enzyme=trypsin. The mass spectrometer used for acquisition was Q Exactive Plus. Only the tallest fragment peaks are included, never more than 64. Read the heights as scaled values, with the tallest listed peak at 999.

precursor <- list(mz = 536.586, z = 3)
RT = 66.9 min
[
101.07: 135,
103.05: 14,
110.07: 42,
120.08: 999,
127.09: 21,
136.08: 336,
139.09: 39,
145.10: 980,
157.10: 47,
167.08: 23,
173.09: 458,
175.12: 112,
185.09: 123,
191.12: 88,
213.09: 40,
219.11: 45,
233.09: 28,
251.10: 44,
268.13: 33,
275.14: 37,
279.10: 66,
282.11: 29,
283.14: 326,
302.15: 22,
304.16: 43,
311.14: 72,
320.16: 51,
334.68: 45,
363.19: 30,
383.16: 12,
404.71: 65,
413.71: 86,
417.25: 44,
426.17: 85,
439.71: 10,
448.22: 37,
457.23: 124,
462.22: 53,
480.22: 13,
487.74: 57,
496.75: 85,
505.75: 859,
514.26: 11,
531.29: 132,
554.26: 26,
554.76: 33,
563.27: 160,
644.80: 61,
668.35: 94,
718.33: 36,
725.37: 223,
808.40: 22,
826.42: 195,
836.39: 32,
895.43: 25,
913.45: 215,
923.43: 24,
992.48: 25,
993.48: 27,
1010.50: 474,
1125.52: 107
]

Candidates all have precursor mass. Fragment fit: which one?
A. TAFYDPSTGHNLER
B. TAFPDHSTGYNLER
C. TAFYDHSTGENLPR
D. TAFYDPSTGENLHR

A, TAFYDPSTGHNLER. Ion matches (b and y): 20 for A, 8 for B, 9 for C and 17 for D.

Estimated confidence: firm, 99%
What each peak is:
- 120.08: Imm-F
- 145.10: a2
- 505.75: y9²⁺
- 1010.50: y9
- 173.09: b2
- 136.08: Imm-Y
- 283.14: internal-FY-CO
- 725.37: y6
- 913.45: y8
- 826.42: y7
- 563.27: y10²⁺
- 531.29: y4
- 457.23: y8²⁺
- 185.09: internal-PS
- 175.12: y1
- 1125.52: y10
- 668.35: y5
- 191.12: internal-AF-CO
- 413.71: y7²⁺
- 426.17: internal-FYD
- 496.75: y9-H2O²⁺
- 311.14: internal-FY
- 279.10: internal-YD
- 404.71: y7-H2O²⁺
- 644.80: y11²⁺
- 320.16: b3
- 157.10: internal-PS-CO
- 334.68: y5²⁺
- 219.11: internal-AF
- 251.10: internal-YD-CO
- 417.25: y3
- 304.16: y2
- 110.07: Imm-H
- 213.09: internal-DP
- 448.22: y8-H2O²⁺
- 718.33: y12²⁺
- 554.76: y10-H2O²⁺ iso1
- 363.19: y6²⁺
- 993.48: y9-NH3
- 554.26: y10-H2O²⁺
- 895.43: y8-H2O
- 992.48: y9-H2O
- 167.08: internal-PS-H2O
- 302.15: b3-H2O
- 808.40: y7-H2O
- 480.22: internal-PSTGH
- 514.26: y4-NH3